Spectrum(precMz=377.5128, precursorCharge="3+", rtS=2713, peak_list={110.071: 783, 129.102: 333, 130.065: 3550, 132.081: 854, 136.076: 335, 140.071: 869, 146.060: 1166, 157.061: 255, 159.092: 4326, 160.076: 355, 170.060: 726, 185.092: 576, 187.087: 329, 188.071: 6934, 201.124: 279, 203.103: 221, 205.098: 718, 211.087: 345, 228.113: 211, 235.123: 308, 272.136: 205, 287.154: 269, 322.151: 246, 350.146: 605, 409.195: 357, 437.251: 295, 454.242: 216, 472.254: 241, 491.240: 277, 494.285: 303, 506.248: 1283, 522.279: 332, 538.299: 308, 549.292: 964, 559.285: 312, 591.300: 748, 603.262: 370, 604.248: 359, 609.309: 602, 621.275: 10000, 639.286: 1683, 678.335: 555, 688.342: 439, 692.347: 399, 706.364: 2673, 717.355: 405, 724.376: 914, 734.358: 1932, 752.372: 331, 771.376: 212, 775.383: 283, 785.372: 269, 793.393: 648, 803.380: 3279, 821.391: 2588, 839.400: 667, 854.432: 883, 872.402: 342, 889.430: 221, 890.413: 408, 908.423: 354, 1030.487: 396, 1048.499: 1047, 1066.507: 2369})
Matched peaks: y1 +W 205.098, b5 639.286, b6 +L 752.372, b7 +S 839.400, y1-H2O 187.087, b3-H2O 350.146, b4-H2O 506.248, b5-H2O 621.275, b6-H2O 734.358, b7-H2O 821.391, b8-H2O 908.423, a2 203.103, a6 724.376, internal HRD 409.195, internal RDLS 472.254, internal HRDL 522.279, Imm-H 110.071, Imm-W 159.092
Putative IDs:
1) ETHRDLSSW, 99%
Mods: none
Chemical formula: C48H71N15O17
Calculated mass: 1129.5152 Da
Intensity explained: 43%
From protein: Beta-2-syntrophin (SNTB2, Q13425)
Order not fixed by the main ion series: E1-D5

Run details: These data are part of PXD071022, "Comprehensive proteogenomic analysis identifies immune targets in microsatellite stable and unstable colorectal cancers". The sample material stems from Homo sapiens. Conditions of this sample: material: primary tumor tissue (large intestine); clinical group: colorectal adenocarcinoma; extract: HLA class I peptides (W6/32 immunoprecipitation). There was no protease digestion in this experiment. The instrument used was Orbitrap Ascend.